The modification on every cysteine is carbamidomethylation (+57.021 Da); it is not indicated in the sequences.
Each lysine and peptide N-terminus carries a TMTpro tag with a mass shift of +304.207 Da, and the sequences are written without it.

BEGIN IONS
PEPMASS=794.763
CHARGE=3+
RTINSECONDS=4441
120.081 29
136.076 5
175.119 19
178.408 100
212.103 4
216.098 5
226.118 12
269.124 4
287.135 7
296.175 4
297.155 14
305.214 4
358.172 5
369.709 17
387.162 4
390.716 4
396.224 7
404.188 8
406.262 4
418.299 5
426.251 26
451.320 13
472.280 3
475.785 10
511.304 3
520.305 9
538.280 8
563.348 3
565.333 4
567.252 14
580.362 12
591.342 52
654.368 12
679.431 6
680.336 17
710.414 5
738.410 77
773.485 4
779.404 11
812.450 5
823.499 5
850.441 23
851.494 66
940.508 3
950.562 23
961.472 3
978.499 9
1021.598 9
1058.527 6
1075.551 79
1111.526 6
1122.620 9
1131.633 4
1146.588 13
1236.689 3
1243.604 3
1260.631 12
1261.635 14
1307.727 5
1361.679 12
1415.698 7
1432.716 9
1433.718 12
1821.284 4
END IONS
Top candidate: TNAFLVATNAPQAVLYNDR - very high, 99%
Modifications: only the fixed ones | Matched intensity: 71% | Backbone bonds with an ion: 17 of 18 | Precursor neutral mass: 2381.267 Da | Residues whose order the peaks leave open: N17-D18
Peak identities:
| m/z | ion |
|---|---|
| 120.081 | imm(F) |
| 136.076 | imm(Y) |
| 175.119 | y1+ |
| 216.098 | TN internal |
| 226.118 | PQ internal |
| 269.124 | ATN-H2O internal |
| 287.135 | ATN internal |
| 297.155 | APQ internal |
| 305.214 | whole tag |
| 358.172 | ATNA internal |
| 387.162 | y3-NH3+ |
| 396.224 | PQAV internal |
| 404.188 | y3+ |
| 406.262 | b1+ |
| 520.305 | b2+ |
| 538.280 | y9++ |
| 563.348 | a3+ |
| 567.252 | y4+ |
| 591.342 | b3+ |
| 680.336 | y5+ |
| 710.414 | a4+ |
| 738.410 | b4+ |
| 779.404 | y6+ |
| 823.499 | a5+ |
| 850.441 | y7+ |
| 851.494 | b5+ |
| 950.562 | b6+ |
| 961.472 | y8-NH3+ |
| 978.499 | y8+ |
| 1021.598 | b7+ |
| 1058.527 | y9-NH3+ |
| 1075.551 | y9+ |
| 1146.588 | y10+ |
| 1236.689 | b9+ |
| 1243.604 | y11-NH3+ |
| 1260.631 | y11+ |
| 1261.635 | y11+ M+1 |
| 1307.727 | b10+ |
| 1361.679 | y12+ |
| 1415.698 | y13-NH3+ |
| 1432.716 | y13+ |
| 1433.718 | y13+ M+1 |

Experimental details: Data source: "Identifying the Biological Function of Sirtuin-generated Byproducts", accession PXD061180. In terms of species, the sample is from Homo sapiens. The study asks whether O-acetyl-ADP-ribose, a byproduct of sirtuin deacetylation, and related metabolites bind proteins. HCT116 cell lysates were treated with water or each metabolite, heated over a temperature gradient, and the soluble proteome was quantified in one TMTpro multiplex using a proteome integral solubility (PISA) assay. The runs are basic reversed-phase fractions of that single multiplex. Recorded for this sample: strain: HCT116; material: cell lysate; extract: soluble fraction after 48-58 °C heat gradient; multiplexed treatments: water control, O-acetyl-ADP-ribose, ADP-ribose, nicotinamide, NAD, AMP (1 mM each). Protease for the digest: trypsin. The mass spectrometer used was Orbitrap Fusion Lumos, with HCD as the fragmentation method.